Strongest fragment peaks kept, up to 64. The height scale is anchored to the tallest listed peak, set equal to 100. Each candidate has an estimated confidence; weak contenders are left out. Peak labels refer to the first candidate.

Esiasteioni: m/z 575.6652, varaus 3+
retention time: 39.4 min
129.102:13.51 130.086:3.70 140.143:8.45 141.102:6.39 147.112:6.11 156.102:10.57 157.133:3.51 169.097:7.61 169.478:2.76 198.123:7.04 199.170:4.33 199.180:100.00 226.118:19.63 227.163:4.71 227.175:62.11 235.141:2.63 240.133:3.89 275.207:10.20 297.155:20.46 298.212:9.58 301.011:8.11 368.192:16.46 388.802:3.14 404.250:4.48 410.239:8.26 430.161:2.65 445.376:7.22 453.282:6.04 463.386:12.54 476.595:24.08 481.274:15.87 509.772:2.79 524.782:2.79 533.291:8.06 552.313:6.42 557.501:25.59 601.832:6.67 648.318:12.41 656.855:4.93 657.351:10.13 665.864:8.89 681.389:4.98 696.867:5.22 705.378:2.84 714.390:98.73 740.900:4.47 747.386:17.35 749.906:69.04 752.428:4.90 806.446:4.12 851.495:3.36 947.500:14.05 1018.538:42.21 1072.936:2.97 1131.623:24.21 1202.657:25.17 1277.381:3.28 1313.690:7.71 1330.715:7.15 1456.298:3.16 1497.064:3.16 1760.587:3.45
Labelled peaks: 147.112 (y1 +K) | 275.207 (y2 +K) | 404.250 (y3 +E) | 533.291 (y4 +E) | 648.318 (y5 +D) | 747.386 (y6 +V) | 947.500 (y7 +K[Lactyl]) | 1018.538 (y8 +A) | 509.772 (y8(2+)) | 1131.623 (y9 +I) | 1202.657 (y10 +A) | 601.832 (y10(2+)) | 1330.715 (y11 +Q) | 665.864 (y11(2+)) | 714.390 (y12(2+) +P) | 476.595 (y12(3+)) | 749.906 (y13(2+) +A) | 806.446 (y14(2+) +I) | 227.175 (b2 +II) | 298.212 (b3 +A) | 129.102 (y1-H2O) | 130.086 (y1-NH3) | 1313.690 (y11-NH3) | 656.855 (y11-H2O(2+)) | 657.351 (y11-NH3(2+)) | 705.378 (y12-H2O(2+)) | 740.900 (y13-H2O(2+)) | 199.180 (a2) | 141.102 (internal AP-CO) | 169.097 (internal AP) | 198.123 (internal PQ-CO) | 226.118 (internal PQ) | 297.155 (internal APQ) | 368.192 (internal APQA) | 410.239 (internal IAPQ) | 481.274 (internal PQAIA) | 681.389 (internal PQAIAK[Lactyl])
Assignment: IIAPQAIAK[Lactyl]VDEEKK, probability 90%
Mods: lactylation on K9
Error: +1.0 ppm
Share of listed intensity explained: 83%
Backbone bonds with an ion: 14 of 14
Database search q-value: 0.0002
Source protein: Myosin heavy chain, muscle isoform X5 (LOC113201709, A0A9C6XQK9)
Stretches of unproven order: none

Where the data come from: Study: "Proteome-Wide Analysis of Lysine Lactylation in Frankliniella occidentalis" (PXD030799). The sample derives from Frankliniella sp. BIOUG14947-G11. Whole thrips ground in liquid nitrogen, urea lysis, TCA precipitation, trypsin digestion, anti-L-lactyllysine antibody immunoaffinity enrichment; nanoLC reversed-phase C18, 60 min gradient, Orbitrap data-dependent MS/MS (HCD). The proteins were cleaved with trypsin. MS2 spectra: HCD, acquired on Q Exactive HF.